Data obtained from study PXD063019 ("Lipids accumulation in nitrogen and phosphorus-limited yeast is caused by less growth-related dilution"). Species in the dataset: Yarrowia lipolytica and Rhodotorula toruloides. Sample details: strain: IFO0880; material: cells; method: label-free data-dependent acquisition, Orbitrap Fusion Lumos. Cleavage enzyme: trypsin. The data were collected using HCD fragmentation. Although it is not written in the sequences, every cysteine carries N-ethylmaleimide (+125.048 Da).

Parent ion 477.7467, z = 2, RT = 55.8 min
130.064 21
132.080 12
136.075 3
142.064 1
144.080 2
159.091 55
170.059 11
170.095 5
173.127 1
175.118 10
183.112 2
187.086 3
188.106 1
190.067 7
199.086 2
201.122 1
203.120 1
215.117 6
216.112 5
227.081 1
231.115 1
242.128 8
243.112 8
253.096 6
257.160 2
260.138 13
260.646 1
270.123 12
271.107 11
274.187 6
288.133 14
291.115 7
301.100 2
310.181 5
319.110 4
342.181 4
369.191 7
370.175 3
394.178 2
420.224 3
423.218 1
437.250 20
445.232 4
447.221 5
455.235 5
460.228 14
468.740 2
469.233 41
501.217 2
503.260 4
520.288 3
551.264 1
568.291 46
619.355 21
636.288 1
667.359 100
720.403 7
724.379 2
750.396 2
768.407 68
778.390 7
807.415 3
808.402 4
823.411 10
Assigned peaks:
175.118  y1
274.187  y2
437.250  y3
568.291  y4
667.359  y5
768.407  y6
288.133  b2
257.160  y2-NH3
420.224  y3-NH3
551.264  y4-NH3
750.396  y6-H2O
270.123  b2-H2O
369.191  b3-H2O
260.138  a2
468.740  prec-H2O^2
469.233  prec-NH3^2
173.127  int TV-CO
183.112  int TV-H2O
201.122  int TV
203.120  int VM-CO
231.115  int VM
394.178  int VMY
136.075  imm(Y)
159.091  imm(W)
Rank 1: WTVMYVR
Match probability: 99%
Lower-ranked matches: none
Elemental formula: C45H67N11O10S
Precursor error: -0.5 ppm
Matched intensity: 64%
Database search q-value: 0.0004
Precursor neutral mass: 953.479 Da
Order taken from the database: none